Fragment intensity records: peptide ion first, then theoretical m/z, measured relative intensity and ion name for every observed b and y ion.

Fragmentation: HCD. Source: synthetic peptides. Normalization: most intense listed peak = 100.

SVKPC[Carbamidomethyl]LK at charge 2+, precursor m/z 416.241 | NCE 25
147.113 10 y(1)+
187.108 22 b(2)+
260.197 4 y(2)+
323.191 40 y(5)++
372.725 6 y(6)++
420.228 7 y(3)+
517.280 100 y(4)+
572.286 4 b(5)+
645.375 83 y(5)+
685.370 5 b(6)+
744.444 1 y(6)+

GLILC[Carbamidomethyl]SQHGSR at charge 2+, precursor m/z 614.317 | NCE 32
171.113 18 b(2)+
175.119 4 y(1)+
262.151 4 y(2)+
284.197 56 b(3)+
319.172 21 y(3)+
336.165 2 y(6)++
397.281 6 b(4)+
416.180 26 y(7)++
456.231 20 y(4)+
472.722 49 y(8)++
529.264 33 y(9)++
557.312 2 b(5)+
584.290 11 y(5)+
585.806 3 y(10)++
671.322 48 y(6)+
831.353 100 y(7)+
909.461 3 b(8)+
944.437 82 y(8)+
1057.521 15 y(9)+

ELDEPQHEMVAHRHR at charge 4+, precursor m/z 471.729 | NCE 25
175.119 3 y(1)+
391.533 3 y(9)+++
434.220 2 y(10)+++
453.746 1 y(7)++
466.570 100 y(11)+++
509.585 4 y(12)+++
518.267 3 y(8)++
547.927 36 y(13)+++
585.622 2 y(14)+++
586.796 15 y(9)++
650.826 3 y(10)++
699.352 9 y(11)++

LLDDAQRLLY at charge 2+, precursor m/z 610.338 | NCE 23
182.081 36 y(1)+
227.175 49 b(2)+
295.165 26 y(2)+
342.202 13 b(3)+
406.717 19 b(7)++
408.249 3 y(3)+
457.229 9 b(4)+
463.259 88 b(8)++
497.254 2 y(8)++
519.801 78 b(9)++
528.266 6 b(5)+
553.796 7 y(9)++
564.350 12 y(4)+
656.325 4 b(6)+
692.409 16 y(5)+
763.446 12 y(6)+
812.426 22 b(7)+
878.473 18 y(7)+
925.510 63 b(8)+
993.500 100 y(8)+
1038.594 32 b(9)+
1106.584 9 y(9)+

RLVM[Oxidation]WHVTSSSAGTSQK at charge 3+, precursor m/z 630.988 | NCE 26
420.221 100 b(6)++
469.755 71 b(7)++
520.273 43 y(5)+
765.374 14 y(8)+
852.406 43 y(9)+
953.453 86 y(10)+
1052.522 29 y(11)+

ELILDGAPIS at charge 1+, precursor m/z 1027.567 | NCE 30
219.134 5 y(2)+
243.134 55 b(2)+
316.187 100 y(3)+
356.218 36 b(3)+
387.224 8 y(4)+
469.302 3 b(4)+
559.272 2 y(6)+
584.329 4 b(5)+
641.350 9 b(6)+
672.356 3 y(7)+
712.388 14 b(7)+
809.440 2 b(8)+

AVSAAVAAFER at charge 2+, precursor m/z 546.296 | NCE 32
171.113 37 b(2)+
175.119 10 y(1)+
258.145 15 b(3)+
304.162 4 y(2)+
329.182 17 b(4)+
382.208 18 y(7)++
400.219 22 b(5)+
451.230 13 y(3)+
499.287 5 b(6)+
522.267 37 y(4)+
593.304 100 y(5)+
692.373 77 y(6)+
763.410 69 y(7)+
834.447 19 y(8)+
921.479 87 y(9)+

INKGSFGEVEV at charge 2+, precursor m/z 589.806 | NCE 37
118.086 86 y(1)+
228.134 24 b(2)+
247.129 14 y(2)+
356.229 7 b(3)+
413.251 10 b(4)+
417.211 14 b(8)++
500.283 14 b(5)+
647.351 14 b(6)+
704.373 14 b(7)+
833.415 100 b(8)+
932.484 21 b(9)+
1065.521 7 y(10)+

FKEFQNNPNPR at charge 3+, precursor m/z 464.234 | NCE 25
242.137 42 y(4)++
272.172 17 y(2)+
276.171 7 b(2)+
340.674 2 b(5)++
386.215 8 y(3)+
397.695 4 b(6)++
405.213 4 b(3)+
454.717 9 b(7)++
483.267 100 y(4)+
552.282 8 b(4)+
597.310 8 y(5)+
622.313 4 y(10)++
680.340 7 b(5)+
711.353 5 y(6)+
794.383 10 b(6)+
908.426 6 b(7)+